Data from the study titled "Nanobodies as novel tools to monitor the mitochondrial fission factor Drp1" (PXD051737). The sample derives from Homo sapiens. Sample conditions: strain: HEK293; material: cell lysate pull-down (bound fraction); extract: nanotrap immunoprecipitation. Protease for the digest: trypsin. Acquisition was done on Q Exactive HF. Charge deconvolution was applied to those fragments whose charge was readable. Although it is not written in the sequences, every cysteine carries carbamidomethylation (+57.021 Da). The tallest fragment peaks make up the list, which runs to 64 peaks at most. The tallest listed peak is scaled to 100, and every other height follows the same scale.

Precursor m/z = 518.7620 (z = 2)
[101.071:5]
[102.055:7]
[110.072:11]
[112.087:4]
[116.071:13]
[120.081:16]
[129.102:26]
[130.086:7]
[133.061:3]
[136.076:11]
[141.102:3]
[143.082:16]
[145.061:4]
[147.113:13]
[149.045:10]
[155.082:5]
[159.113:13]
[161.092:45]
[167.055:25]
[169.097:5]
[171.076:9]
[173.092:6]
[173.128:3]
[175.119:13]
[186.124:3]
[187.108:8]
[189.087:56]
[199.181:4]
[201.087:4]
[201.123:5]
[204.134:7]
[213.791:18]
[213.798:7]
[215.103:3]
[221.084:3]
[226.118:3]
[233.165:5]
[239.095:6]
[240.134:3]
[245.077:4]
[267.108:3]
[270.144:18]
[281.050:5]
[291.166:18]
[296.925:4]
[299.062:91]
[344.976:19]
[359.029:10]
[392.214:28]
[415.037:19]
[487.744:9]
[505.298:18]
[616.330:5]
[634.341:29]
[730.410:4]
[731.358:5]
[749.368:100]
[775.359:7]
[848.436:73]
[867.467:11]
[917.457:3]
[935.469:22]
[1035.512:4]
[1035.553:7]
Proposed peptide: TSVDEITSGK
Certainty: 99%
Modifications: none | Chemical formula: C42H73N11O19 | Error: +1.0 ppm | Intensity explained: 55% | Backbone bonds with an ion: 9 of 9 | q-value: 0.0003 | Source protein: Centrosomal protein of 55 kDa (CEP55, Q53EZ4) | Residues: 39-48 | Residues whose order the peaks leave open: none
Assigned peaks: 102.055 -> Imm-E, 129.102 -> y1-H2O, 130.086 -> y1-NH3, 145.061 -> int SG, 147.113 -> y1, 161.092 -> a2, 171.076 -> b2-H2O, 186.124 -> y2-H2O, 187.108 -> y2-NH3, 189.087 -> b2, 204.134 -> y2, 215.103 -> int VD, 245.077 -> int DE, 270.144 -> b3-H2O, 291.166 -> y3, 392.214 -> y4, 505.298 -> y5, 616.330 -> y6-H2O, 634.341 -> y6, 731.358 -> y7-H2O, 749.368 -> y7, 848.436 -> y8, 917.457 -> y9-H2O, 935.469 -> y9